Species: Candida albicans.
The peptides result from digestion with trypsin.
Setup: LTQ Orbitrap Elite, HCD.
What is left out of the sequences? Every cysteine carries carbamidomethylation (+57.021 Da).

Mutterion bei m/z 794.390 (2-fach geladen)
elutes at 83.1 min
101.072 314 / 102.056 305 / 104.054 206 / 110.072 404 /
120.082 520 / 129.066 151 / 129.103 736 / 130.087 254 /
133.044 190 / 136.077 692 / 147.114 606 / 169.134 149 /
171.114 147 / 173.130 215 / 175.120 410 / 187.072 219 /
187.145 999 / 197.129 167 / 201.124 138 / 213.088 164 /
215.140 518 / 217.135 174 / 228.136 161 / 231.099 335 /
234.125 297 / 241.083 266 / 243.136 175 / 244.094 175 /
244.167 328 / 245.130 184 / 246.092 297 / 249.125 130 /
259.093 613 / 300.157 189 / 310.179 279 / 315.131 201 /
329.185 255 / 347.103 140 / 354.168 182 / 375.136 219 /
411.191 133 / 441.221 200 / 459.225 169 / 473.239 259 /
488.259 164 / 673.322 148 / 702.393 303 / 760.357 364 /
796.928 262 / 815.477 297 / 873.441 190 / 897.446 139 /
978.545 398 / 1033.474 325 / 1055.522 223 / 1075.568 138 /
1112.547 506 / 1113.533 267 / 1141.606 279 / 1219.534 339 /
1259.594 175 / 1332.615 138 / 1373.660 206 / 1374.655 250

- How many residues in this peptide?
  Length: 14 residues.

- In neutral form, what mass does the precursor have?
  With 1.00728 as the proton mass, (m/z − 1.00728) × 2 = 1586.765 Da.

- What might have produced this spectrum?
  TINFGGTEEVVHER (prob. 0.90)

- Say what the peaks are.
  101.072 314 unassigned / 102.056 305 imm E / 104.054 206 unassigned / 110.072 404 imm H /
120.082 520 imm F / 129.066 151 unassigned / 129.103 736 unassigned / 130.087 254 unassigned /
133.044 190 unassigned / 136.077 692 unassigned / 147.114 606 unassigned / 169.134 149 unassigned /
171.114 147 unassigned / 173.130 215 unassigned / 175.120 410 y1 / 187.072 219 unassigned /
187.145 999 a2 / 197.129 167 b2-H2O / 201.124 138 unassigned / 213.088 164 unassigned /
215.140 518 b2 / 217.135 174 unassigned / 228.136 161 unassigned / 231.099 335 unassigned /
234.125 297 unassigned / 241.083 266 unassigned / 243.136 175 unassigned / 244.094 175 unassigned /
244.167 328 unassigned / 245.130 184 unassigned / 246.092 297 unassigned / 249.125 130 unassigned /
259.093 613 unassigned / 300.157 189 unassigned / 310.179 279 unassigned / 315.131 201 unassigned /
329.185 255 b3 / 347.103 140 unassigned / 354.168 182 unassigned / 375.136 219 unassigned /
411.191 133 unassigned / 441.221 200 y3 / 459.225 169 b4-NH3 / 473.239 259 unassigned /
488.259 164 unassigned / 673.322 148 b7-H2O / 702.393 303 unassigned / 760.357 364 unassigned /
796.928 262 unassigned / 815.477 297 unassigned / 873.441 190 unassigned / 897.446 139 y7 /
978.545 398 unassigned / 1033.474 325 unassigned / 1055.522 223 y9 / 1075.568 138 unassigned /
1112.547 506 y10 / 1113.533 267 unassigned / 1141.606 279 unassigned / 1219.534 339 unassigned /
1259.594 175 y11 / 1332.615 138 unassigned / 1373.660 206 y12 / 1374.655 250 y12 M+1
Another precursor seems to contribute: MNEAYYITIANQR (2+, m/z 793.89): b2 246.092, b3 375.136, y4 488.259, y6 702.393, y7 815.477, y8 978.545, y9 1141.606